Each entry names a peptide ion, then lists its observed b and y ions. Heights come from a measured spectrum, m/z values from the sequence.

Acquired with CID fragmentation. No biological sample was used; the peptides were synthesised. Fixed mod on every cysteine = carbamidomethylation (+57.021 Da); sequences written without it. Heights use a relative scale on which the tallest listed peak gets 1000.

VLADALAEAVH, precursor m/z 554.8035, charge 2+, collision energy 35
213.160; 230 [b2]
255.145; 40 [y2]
284.197; 80 [b3]
326.182; 110 [y3]
355.695; 10 [y7^2+]
399.224; 110 [b4]
448.727; 40 [y9^2+]
455.225; 280 [y4]
470.261; 210 [b5]
505.269; 70 [y10^2+]
526.262; 630 [y5]
583.345; 300 [b6]
639.346; 360 [y6]
654.382; 190 [b7]
710.383; 180 [y7]
783.425; 90 [b8]
825.410; 250 [y8]
854.462; 50 [b9]
896.447; 1000 [y9]
953.530; 70 [b10]
1009.531; 30 [y10]

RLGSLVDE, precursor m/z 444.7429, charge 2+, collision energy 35
148.060; 110 [y1]
263.087; 750 [y2]
264.169; 60 [b5^2+]
270.192; 30 [b2]
313.703; 20 [b6^2+]
327.214; 20 [b3]
362.156; 170 [y3]
371.216; 250 [b7^2+]
414.246; 40 [b4]
475.240; 20 [y4]
527.330; 160 [b5]
619.293; 20 [y6]
626.398; 1000 [b6]
741.425; 370 [b7]

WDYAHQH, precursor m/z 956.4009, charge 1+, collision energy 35
421.194; 90 [y3]
492.231; 30 [y4]
536.214; 10 [b4]
655.295; 480 [y5]
673.273; 320 [b5]
770.322; 20 [y6]
801.331; 1000 [b6]

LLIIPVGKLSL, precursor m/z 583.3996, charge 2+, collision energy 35
219.134; 30 [y2]
227.175; 100 [b2]
340.259; 320 [b3]
357.231; 40 [y7^2+]
413.773; 20 [y8^2+]
453.344; 400 [b4]
460.313; 20 [y4]
470.315; 60 [y9^2+]
517.334; 120 [y5]
526.858; 20 [y10^2+]
550.396; 20 [b5]
616.403; 10 [y6]
649.465; 20 [b6]
713.456; 1000 [y7]
826.540; 130 [y8]
834.581; 20 [b8]
939.624; 90 [y9]
947.665; 80 [b9]
1034.697; 40 [b10]

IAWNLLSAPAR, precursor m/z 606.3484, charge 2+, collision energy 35
175.119; 20 [y1]
185.128; 30 [b2]
246.156; 20 [y2]
343.209; 650 [y3]
371.208; 50 [b3]
414.246; 730 [y4]
485.251; 210 [b4]
501.278; 1000 [y5]
514.288; 1000 [y9^2+]
549.806; 90 [y10^2+]
598.335; 810 [b5]
614.362; 900 [y6]
711.419; 430 [b6]
727.446; 190 [y7]
798.451; 130 [b7]
841.489; 230 [y8]
869.488; 300 [b8]
966.541; 10 [b9]
1027.568; 170 [y9]
1037.578; 20 [b10]
1098.605; 20 [y10]

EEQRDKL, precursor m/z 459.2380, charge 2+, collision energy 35
132.102; 11 [y1]
259.092; 181 [b2]
260.197; 309 [y2]
272.130; 21 [b4^2+]
329.643; 11 [b5^2+]
330.195; 255 [y5^2+]
387.151; 117 [b3]
393.691; 1000 [b6^2+]
394.717; 458 [y6^2+]
531.325; 117 [y4]
543.252; 85 [b4]
658.279; 394 [b5]
659.383; 298 [y5]
786.374; 138 [b6]
788.426; 32 [y6]

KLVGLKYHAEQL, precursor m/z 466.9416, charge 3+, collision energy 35
242.186; 40 [b2]
260.160; 30 [y2]
299.153; 20 [y5^2+]
341.255; 20 [b3]
380.685; 100 [y6^2+]
389.203; 70 [y3]
398.276; 40 [b4]
401.763; 20 [b7^2+]
444.732; 100 [y7^2+]
460.240; 90 [y4]
501.274; 20 [y8^2+]
505.811; 80 [b9^2+]
511.360; 60 [b5]
529.785; 20 [y9^2+]
570.332; 240 [b10^2+]
579.319; 130 [y10^2+]
597.299; 20 [y5]
634.362; 1000 [b11^2+]
635.861; 360 [y11^2+]
760.362; 60 [y6]

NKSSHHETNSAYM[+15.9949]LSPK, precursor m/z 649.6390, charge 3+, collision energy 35
209.108; 32 [b4^2+]
243.145; 32 [b2]
244.166; 81 [y2]
330.177; 32 [b3]
331.198; 32 [y3]
346.167; 16 [b6^2+]
410.688; 97 [b7^2+]
413.212; 32 [y7^2+]
444.282; 48 [y4]
461.212; 65 [b8^2+]
513.750; 48 [y9^2+]
518.234; 81 [b9^2+]
554.268; 97 [b5]
561.750; 97 [b10^2+]
564.274; 81 [y10^2+]
591.317; 129 [y5]
597.268; 194 [b11^2+]
628.795; 1000 [y11^2+]
678.800; 32 [b12^2+]
691.327; 48 [b6]
697.324; 210 [y12^2+]
752.318; 32 [b13^2+]
754.380; 177 [y6]
765.854; 65 [y13^2+]
808.860; 145 [b14^2+]
820.370; 113 [b7]
825.417; 113 [y7]
852.886; 807 [y15^2+]
900.902; 65 [b16^2+]
912.450; 97 [y8]
916.933; 16 [y16^2+]
921.417; 16 [b8]
1026.492; 97 [y9]
1127.540; 113 [y10]
1256.583; 32 [y11]

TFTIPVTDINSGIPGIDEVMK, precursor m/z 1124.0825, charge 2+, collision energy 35
506.264; 10 [y4]
621.291; 40 [y5]
791.397; 10 [y7]
888.450; 1000 [y8]
892.959; 310 [y17^2+]
949.501; 50 [y18^2+]
988.535; 10 [b9]
1000.024; 10 [y19^2+]
1001.534; 30 [y9]
1058.555; 70 [y10]
1102.578; 10 [b10]
1145.587; 70 [y11]
1189.610; 20 [b11]
1246.631; 20 [b12]
1259.630; 120 [y12]
1359.715; 260 [b13]
1372.714; 40 [y13]
1487.741; 50 [y14]
1588.789; 80 [y15]
1626.874; 30 [b16]
1687.857; 10 [y16]
1784.910; 450 [y17]
1970.012; 20 [b19]

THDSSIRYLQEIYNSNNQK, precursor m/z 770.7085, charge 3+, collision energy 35
239.114; 50 [b2]
354.141; 40 [b3]
389.214; 10 [y3]
399.199; 20 [b7^2+]
441.173; 10 [b4]
480.730; 20 [b8^2+]
503.257; 20 [y4]
528.205; 10 [b5]
537.272; 60 [b9^2+]
590.289; 70 [y5]
601.302; 80 [b10^2+]
641.289; 10 [b6]
665.823; 260 [b11^2+]
704.332; 140 [y6]
722.365; 440 [b12^2+]
797.390; 10 [b7]
803.897; 200 [b13^2+]
835.418; 60 [y13^2+]
860.918; 90 [b14^2+]
867.396; 310 [y7]
891.960; 50 [y14^2+]
904.434; 40 [b15^2+]
935.476; 60 [y15^2+]
960.453; 10 [b8]
961.456; 40 [b16^2+]
978.992; 280 [y16^2+]
980.480; 180 [y8]
1018.477; 40 [b17^2+]
1036.506; 1000 [y17^2+]
1073.537; 40 [b9]
1082.506; 70 [b18^2+]
1109.522; 60 [y9]
1201.596; 20 [b10]
1237.581; 30 [y10]
1330.639; 20 [b11]
1443.723; 20 [b12]

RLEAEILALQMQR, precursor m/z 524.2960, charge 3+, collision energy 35
175.119; 80 [y1]
281.642; 30 [y4^2+]
303.178; 200 [y2]
338.184; 110 [y5^2+]
356.703; 70 [b6^2+]
373.703; 110 [y6^2+]
399.235; 10 [b3]
413.245; 320 [b7^2+]
430.245; 70 [y7^2+]
434.218; 340 [y3]
448.764; 960 [b8^2+]
470.272; 10 [b4]
486.787; 20 [y8^2+]
505.306; 1000 [b9^2+]
562.277; 450 [y4]
569.335; 130 [b10^2+]
599.315; 70 [b5]
634.855; 360 [b11^2+]
675.361; 310 [y5]
698.884; 370 [b12^2+]
712.399; 290 [b6]
746.398; 240 [y6]
825.483; 140 [b7]
859.482; 20 [y7]
896.520; 290 [b8]
1009.604; 40 [b9]
1137.663; 10 [b10]

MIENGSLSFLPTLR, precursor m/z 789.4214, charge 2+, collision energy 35
245.132; 10 [b2]
374.174; 30 [b3]
389.251; 20 [y3]
486.303; 1000 [y4]
488.217; 20 [b4]
545.239; 20 [b5]
599.388; 370 [y5]
632.271; 30 [b6]
667.359; 90 [y12^2+]
723.901; 20 [y13^2+]
745.355; 70 [b7]
746.456; 250 [y6]
832.387; 50 [b8]
833.488; 490 [y7]
946.572; 190 [y8]
979.455; 90 [b9]
1033.604; 80 [y9]
1090.625; 80 [y10]
1092.539; 320 [b10]
1204.668; 100 [y11]
1333.711; 60 [y12]
1403.724; 20 [b13]